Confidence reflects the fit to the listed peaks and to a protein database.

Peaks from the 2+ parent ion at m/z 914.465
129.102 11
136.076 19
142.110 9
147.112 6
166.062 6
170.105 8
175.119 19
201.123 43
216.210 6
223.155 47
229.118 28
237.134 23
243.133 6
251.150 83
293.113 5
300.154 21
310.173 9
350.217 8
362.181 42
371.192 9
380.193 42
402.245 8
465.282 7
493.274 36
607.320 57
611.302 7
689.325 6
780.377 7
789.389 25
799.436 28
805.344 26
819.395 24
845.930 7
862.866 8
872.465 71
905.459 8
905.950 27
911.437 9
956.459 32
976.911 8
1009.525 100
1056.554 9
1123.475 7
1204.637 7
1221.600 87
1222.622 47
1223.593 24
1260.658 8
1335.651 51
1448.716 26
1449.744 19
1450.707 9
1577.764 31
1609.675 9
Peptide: HLEINPDHPIMENLR
Est. probability: 99%
Other possibilities: none close
Mods: none; Calculated mass: 1826.9098 Da; Explained intensity: 66%; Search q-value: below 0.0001; Neutral mass: 1826.915 Da; Residues the ladder does not order: P6-D7, P9-E12, N13-L14
Peak labels: y1 (175.119), y3 (402.245), y7 (872.465), y8 (1009.525), y10 (1221.600), y10^2 (611.302), y11 (1335.651), y12 (1448.716), y13 (1577.764), y13^2 (789.389), y14^2 (845.930), b2 (251.150), b3 (380.193), b4 (493.274), b5 (607.320), b7 (819.395), b8 (956.459), y13-18^2 (780.377), b3-18 (362.181), a2 (223.155), a4 (465.282), precursor-18^2 (905.459), precursor-17^2 (905.950), internal LE (243.133)

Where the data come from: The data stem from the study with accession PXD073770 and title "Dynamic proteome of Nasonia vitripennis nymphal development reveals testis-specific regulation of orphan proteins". Origin (species): Nasonia vitripennis. The digest was prepared with trypsin. The measurements were made on Q Exactive HF.